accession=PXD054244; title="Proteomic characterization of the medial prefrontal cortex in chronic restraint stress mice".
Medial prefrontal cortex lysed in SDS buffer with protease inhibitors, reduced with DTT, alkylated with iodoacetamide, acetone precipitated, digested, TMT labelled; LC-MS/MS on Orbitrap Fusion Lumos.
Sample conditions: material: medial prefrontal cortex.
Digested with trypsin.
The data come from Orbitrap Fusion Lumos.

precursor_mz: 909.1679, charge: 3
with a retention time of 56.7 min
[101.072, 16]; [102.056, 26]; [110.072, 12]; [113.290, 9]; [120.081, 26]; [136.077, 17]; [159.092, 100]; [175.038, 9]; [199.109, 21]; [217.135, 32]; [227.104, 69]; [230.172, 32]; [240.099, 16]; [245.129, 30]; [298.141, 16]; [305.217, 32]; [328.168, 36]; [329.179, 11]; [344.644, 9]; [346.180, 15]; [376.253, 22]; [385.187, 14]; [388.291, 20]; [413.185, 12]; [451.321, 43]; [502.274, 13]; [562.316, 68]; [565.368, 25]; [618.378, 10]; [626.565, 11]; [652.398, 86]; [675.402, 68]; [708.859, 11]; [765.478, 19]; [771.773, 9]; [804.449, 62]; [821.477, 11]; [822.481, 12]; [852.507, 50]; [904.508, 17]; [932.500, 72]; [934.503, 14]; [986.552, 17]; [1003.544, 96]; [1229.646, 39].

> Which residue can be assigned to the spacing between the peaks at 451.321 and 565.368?
The peaks are 114.047 apart, matching asparagine (N) with residue mass 114.043.

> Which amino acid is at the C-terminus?
Residue: lysine (K).

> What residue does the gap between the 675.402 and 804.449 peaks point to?
A residue mass of 129.043, that of glutamate (E), matches the observed gap of 129.047.

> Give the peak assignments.
451.32 (y1), 565.37 (y2), 652.40 (y3), 765.48 (y4), 852.51 (y5), 376.25 (b1), 562.32 (b3), 675.40 (b4), 804.45 (b5), 932.50 (b6), 1003.54 (b7), 1229.65 (b9), 904.51 (a6), 199.11 (int(PE-CO)), 217.14 (int(PF-CO)), 227.10 (int(PE)), 245.13 (int(PF)), 298.14 (int(APE)), 328.17 (int(PFT-H2O)), 346.18 (int(PFT)), 413.19 (int(PEW)), 101.07 (imm Q), 102.06 (imm E), 120.08 (imm F), 159.09 (imm W), 305.22 (cleaved tag)

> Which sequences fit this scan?
[TMTpro]-AGELEQAPEWPFTLSISNK[TMTpro] [99%]

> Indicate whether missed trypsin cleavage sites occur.
None present.